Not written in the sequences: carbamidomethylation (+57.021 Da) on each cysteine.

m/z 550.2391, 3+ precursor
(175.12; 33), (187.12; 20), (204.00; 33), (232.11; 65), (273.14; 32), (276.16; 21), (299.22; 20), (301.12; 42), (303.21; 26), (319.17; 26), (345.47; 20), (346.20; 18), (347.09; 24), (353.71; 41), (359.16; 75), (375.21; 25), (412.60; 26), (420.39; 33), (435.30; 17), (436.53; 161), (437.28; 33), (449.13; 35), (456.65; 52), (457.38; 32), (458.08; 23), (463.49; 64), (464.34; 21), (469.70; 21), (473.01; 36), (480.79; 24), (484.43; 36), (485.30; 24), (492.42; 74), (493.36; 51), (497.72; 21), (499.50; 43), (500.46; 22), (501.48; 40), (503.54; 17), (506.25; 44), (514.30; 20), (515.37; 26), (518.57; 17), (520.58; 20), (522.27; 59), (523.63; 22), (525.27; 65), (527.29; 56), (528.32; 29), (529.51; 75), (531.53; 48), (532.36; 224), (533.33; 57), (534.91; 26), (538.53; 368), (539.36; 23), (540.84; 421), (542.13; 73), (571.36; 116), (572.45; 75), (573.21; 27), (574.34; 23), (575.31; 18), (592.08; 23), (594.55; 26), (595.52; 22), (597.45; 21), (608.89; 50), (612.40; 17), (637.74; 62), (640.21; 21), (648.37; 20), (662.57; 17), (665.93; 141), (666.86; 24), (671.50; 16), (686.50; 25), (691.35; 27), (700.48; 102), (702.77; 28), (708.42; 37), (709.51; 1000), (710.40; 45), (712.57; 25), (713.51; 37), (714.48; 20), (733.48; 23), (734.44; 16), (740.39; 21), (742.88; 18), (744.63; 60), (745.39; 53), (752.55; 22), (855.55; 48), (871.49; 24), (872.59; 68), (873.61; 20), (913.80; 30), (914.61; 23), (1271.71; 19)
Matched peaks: 484.43 -> y4, 597.45 -> y5, 436.53 -> y7^2, 608.89 -> y11^2, 665.93 -> y13^2, 709.51 -> y14^2, 232.11 -> b2, 319.17 -> b3, 571.36 -> y10-18^2, 700.48 -> y14-18^2, 301.12 -> b3-18
Top candidate: CASGGGTGECDLSLHK - 99%
Error: -1.6 ppm
Matched intensity: 31%
Protein match: Uncharacterized protein (Tb07.8P12.850, Q57TZ8)

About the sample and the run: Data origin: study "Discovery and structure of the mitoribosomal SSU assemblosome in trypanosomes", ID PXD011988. The material is from Trypanosoma brucei brucei TREU927. Experimental condition: strain: TREU927; material: affinity-purified mitoribosomal small subunit assembly intermediate. Protein cleavage by trypsin. Instrument | LTQ Orbitrap Elite. Fragment masses are of low resolution, good to about 0.5 m/z.